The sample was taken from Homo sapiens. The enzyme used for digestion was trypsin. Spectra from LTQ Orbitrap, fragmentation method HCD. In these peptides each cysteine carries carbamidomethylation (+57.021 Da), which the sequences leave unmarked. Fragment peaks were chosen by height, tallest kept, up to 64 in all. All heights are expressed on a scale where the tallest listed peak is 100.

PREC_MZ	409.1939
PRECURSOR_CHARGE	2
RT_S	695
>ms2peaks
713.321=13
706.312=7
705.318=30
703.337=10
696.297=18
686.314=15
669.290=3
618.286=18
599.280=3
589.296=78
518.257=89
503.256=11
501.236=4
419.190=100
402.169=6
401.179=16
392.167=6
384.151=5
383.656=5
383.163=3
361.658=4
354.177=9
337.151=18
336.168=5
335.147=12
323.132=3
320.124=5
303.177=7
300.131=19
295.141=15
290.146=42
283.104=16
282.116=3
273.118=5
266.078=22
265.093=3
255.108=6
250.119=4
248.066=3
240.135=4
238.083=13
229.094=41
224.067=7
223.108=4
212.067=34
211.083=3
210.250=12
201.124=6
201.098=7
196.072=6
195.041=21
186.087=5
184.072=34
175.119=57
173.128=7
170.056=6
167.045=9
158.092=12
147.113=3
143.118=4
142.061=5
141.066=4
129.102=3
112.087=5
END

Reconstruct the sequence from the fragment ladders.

Given a precursor m/z of 409.1939 and a charge of 2+, the neutral mass equals 816.373 Da.

y ions in order from the C-terminus, measured from water plus a proton (19.018):
y1 175.119: +156.101 = R
y2 290.146: +115.027 = D
y3 419.190: +129.044 = E
y4 518.257: +99.067 = V
y5 589.296: +71.039 = A
y6 703.337: +114.041 = N
Difference between MH+ and the last y ion: 114.04 = N

Starting from a proton (1.007), the b series reads from the N-terminus:
b2 229.094: +228.087 = a gap, perhaps M + P, or N + N
b3 300.131: +71.037 = A

The match is NNAVEDR (calculated mass 816.373 Da).

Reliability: near certain
Fragment matches:
* 175.12 = y1
* 290.15 = y2
* 419.19 = y3
* 518.26 = y4
* 589.30 = y5
* 703.34 = y6
* 229.09 = b2
* 300.13 = b3
* 158.09 = y1-NH3
* 273.12 = y2-NH3
* 401.18 = y3-H2O
* 501.24 = y4-NH3
* 686.31 = y6-NH3
* 211.08 = b2-H2O
* 212.07 = b2-NH3
* 283.10 = b3-NH3
* 201.10 = a2
* 186.09 = int. NA
* 112.09 = imm(R-NH3)